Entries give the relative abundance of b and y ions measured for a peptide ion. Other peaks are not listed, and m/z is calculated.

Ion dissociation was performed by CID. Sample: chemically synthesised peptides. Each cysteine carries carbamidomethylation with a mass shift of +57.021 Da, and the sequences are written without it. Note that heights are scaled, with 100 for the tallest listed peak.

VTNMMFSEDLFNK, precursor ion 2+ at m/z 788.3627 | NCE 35
261.16 7 y2
315.17 7 b3
383.19 1 y6 2+
408.22 17 y3
446.21 9 b4
500.24 1 y8 2+
521.31 11 y4
565.76 1 y9 2+
577.25 20 b5
631.28 2 y10 2+
636.34 19 y5
688.30 15 y11 2+
724.32 18 b6
738.83 9 y12 2+
765.38 19 y6
811.35 2 b7
852.41 70 y7
940.39 5 b8
999.48 100 y8
1055.42 7 b9
1130.52 60 y9
1168.50 11 b10
1261.56 13 y10
1315.57 10 b11
1375.60 15 y11
1429.61 6 b12
1476.65 1 y12

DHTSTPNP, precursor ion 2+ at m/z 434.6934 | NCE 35
221.09 1 b4 2+
230.11 1 y2
253.09 1 b2
327.17 20 y3
354.14 4 b3
377.16 15 b7 2+
377.18 15 y7 2+
428.21 6 y4
441.17 1 b4
515.25 1 y5
542.22 18 b5
616.29 1 y6
639.27 2 b6
753.32 100 b7
753.35 100 y7

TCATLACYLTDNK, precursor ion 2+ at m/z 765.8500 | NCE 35
261.16 9 y2
262.09 12 b2
333.12 9 b3
376.18 10 y3
377.19 2 y6 2+
434.17 8 b4
457.21 1 y7 2+
477.23 50 y4
547.25 16 b5
549.27 1 y9 2+
590.31 16 y5
618.29 14 b6
635.31 4 y11 2+
715.33 8 y12 2+
753.38 25 y6
778.32 4 b7
913.41 75 y7
941.39 9 b8
984.45 100 y8
1054.47 34 b9
1097.53 33 y9
1155.52 9 b10
1198.58 41 y10
1269.61 45 y11
1270.54 26 b11
1384.59 5 b12